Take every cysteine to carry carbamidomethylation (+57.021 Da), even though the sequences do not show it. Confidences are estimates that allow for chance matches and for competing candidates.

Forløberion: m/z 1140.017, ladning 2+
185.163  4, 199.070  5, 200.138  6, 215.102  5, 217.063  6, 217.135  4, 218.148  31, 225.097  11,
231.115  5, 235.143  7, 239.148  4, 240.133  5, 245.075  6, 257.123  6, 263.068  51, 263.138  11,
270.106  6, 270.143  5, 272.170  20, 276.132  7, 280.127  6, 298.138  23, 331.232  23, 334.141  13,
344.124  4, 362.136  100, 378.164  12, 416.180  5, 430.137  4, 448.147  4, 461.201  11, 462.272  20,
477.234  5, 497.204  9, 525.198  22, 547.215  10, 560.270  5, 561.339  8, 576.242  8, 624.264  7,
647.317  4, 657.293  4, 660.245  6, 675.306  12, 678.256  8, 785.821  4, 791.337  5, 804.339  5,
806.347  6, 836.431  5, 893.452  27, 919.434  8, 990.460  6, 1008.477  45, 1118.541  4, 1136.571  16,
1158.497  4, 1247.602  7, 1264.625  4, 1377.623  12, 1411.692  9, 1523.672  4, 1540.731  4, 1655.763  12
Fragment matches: 218.148 (y2+), 331.232 (y3+), 462.272 (y4+), 561.339 (y5+), 836.431 (y8+), 893.452 (y9+), 1008.477 (y10+), 1136.571 (y11+), 1264.625 (y12+), 1411.692 (y13+), 1540.731 (y14+), 1655.763 (y15+), 263.068 (b2+), 362.136 (b3+), 525.198 (b4+), 624.264 (b5+), 200.138 (y2-H2O+), 990.460 (y10-H2O+), 1247.602 (y12-NH3+), 199.070 (b2-CH4SO+), 298.138 (b3-CH4SO+), 344.124 (b3-H2O+), 461.201 (b4-CH4SO+), 560.270 (b5-CH4SO+), 804.339 (b7-CH4SO+), 785.821 (b14-NH3++), 334.141 (a3+), 497.204 (a4+), 215.102 (internal-DV), 231.115 (internal-MV), 235.143 (internal-VY-CO), 245.075 (internal-DE), 263.138 (internal-VY), 276.132 (internal-FQ), 378.164 (internal-DVY), 477.234 (internal-DVYV)
Sequence: M[Oxidation]DVYVDEFQKN[Deamidated]GGSMVMLAK
Probability correct: 0.98
Modified residues: oxidation on M1 and deamidation on N11
Chemical formula: C98H155N23O33S3
Theoretical neutral mass: 2278.0320 Da
Intensity explained: 74%
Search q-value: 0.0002
Species: Flavobacterium johnsoniae
Observed mass: 2278.019 Da

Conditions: The sample derives from Flavobacterium johnsoniae UW101. Conditions of this sample: strain: UW101; material: soluble fraction; extract: SDS-PAGE gel bands, trypsin digest. Protease: trypsin. Acquisition instrument: Orbitrap Fusion Lumos.